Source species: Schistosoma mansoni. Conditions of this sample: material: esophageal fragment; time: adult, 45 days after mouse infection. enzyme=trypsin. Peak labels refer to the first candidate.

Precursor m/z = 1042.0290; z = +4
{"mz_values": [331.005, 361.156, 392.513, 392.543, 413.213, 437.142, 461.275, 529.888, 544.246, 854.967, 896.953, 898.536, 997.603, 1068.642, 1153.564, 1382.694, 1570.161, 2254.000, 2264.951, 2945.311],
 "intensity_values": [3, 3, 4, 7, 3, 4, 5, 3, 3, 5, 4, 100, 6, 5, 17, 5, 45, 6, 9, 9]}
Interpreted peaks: 461.275 (y5), 898.536 (y10), 997.603 (y11 +V), 1068.642 (y12 +A), 361.156 (internal VTC[+57.0215])
Proposed sequence: DSETGGVTC[+57.0215]RPIISC[+57.0215]IVSLFAEQNDLAYAVPGGLIGVGTK
Confidence in the match: uncertain, 60%
Competing matches: anything else [uncertain, 40%]
Neutral mass: 4164.087 Da